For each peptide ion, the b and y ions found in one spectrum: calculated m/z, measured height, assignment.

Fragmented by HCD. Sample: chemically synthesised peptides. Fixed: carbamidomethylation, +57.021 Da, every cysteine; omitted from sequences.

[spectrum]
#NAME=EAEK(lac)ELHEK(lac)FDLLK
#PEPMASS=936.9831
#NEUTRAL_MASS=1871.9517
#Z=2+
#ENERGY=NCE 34
147.113; 100 y1
201.087; 13 b2
260.197; 72 y2
373.281; 21 y3
488.308; 11 y4
619.799; 18 b9++
635.376; 25 y5
659.288; 16 b5
750.846; 16 b11++
835.492; 23 y6
836.943; 17 y12++
909.431; 30 b7
964.535; 24 y7
1038.474; 26 b8
1101.594; 56 y8
1214.678; 21 y9
1238.590; 33 b9
1343.721; 27 y10
1385.658; 14 b10
1500.685; 47 b11

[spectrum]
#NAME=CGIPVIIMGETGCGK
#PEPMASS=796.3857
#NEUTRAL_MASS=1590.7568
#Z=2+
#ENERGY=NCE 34
147.113; 21 y1
204.134; 5 y2
218.059; 100 b2
331.143; 75 b3
364.165; 8 y3
421.186; 11 y4
428.196; 3 b4
522.234; 25 y5
527.265; 9 b5
651.277; 5 y6
708.298; 43 y7
839.339; 49 y8
952.423; 46 y9
1065.507; 38 y10
1164.575; 8 y11
1261.628; 65 y12

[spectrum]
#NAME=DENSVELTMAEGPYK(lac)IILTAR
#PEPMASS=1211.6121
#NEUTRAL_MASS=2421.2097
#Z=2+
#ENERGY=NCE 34
175.119; 32 y1
245.077; 33 b2
246.156; 10 y2
347.204; 15 y3
359.120; 16 b3
446.152; 22 b4
460.288; 17 y4
573.372; 26 y5
686.456; 13 y6
1146.688; 27 y9
1203.710; 100 y10
1332.752; 48 y11
1403.789; 64 y12
1534.830; 40 y13
1635.877; 47 y14
1748.962; 22 y15
1878.004; 19 y16

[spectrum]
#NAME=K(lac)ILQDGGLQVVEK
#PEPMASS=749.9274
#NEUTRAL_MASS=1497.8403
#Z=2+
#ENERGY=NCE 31
147.113; 26 y1
276.155; 12 y2
314.207; 70 b2
375.224; 18 y3
427.292; 29 b3
449.256; 1 b8++
474.292; 12 y4
513.285; 1 b9++
536.785; 1 y10++
593.327; 16 y11++
772.456; 6 y7
784.420; 4 b7
829.478; 40 y8
897.504; 6 b8
944.505; 48 y9
1025.563; 3 b9
1072.563; 19 y10
1124.631; 1 b10
1185.647; 100 y11
1298.731; 7 y12